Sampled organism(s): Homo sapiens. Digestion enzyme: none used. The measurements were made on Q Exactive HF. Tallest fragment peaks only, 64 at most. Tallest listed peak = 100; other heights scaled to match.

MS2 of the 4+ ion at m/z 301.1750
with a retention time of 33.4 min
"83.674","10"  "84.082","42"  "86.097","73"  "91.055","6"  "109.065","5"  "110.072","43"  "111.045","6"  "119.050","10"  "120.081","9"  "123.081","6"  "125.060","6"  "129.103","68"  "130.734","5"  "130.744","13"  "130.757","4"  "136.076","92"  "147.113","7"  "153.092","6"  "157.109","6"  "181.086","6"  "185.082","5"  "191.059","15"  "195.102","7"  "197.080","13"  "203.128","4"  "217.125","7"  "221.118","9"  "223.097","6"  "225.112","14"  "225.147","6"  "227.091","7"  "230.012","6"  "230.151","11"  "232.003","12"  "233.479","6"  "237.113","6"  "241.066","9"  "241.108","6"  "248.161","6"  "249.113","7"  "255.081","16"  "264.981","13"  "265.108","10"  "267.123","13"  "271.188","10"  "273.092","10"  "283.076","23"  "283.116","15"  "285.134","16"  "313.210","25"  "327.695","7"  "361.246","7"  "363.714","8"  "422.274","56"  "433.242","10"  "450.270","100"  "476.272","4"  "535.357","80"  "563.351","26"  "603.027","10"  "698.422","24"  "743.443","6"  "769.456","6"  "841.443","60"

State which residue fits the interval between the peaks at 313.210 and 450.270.
Peak-to-peak difference 137.060; matches histidine (H), residue mass 137.059.

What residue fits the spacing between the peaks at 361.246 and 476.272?
Gap 115.026: aspartate (D), residue mass 115.027.

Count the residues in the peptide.
9 residues in total.

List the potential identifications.
1. RRHIYDTKL (98%)

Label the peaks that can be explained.
450.270 is b3 | 136.076 is Y immonium | 535.357 is a4 | 86.097 is L/I immonium | 841.443 is b6 | 422.274 is a3 | 110.072 is H immonium | 84.082 is K-NH3 immonium | 563.351 is b4 | 313.210 is b2 | 230.151 is int TK | 433.242 is b3-NH3 | 363.714 is b5++ | 361.246 is y3 | 217.125 is b3-NH3++ | 157.109 is b2++ | 476.272 is y4

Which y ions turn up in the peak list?
y3 and y4.

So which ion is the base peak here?
The peak at m/z 450.270 comes from b3, that is, the first 3 residues (RRH), charge 1+.

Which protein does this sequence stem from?
Calponin-2 (CNN2, Q99439), residues 227 to 235.

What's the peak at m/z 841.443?
Assignment for m/z 841.443: b6, i.e. the first 6 residues (RRHIYD), charge 1+.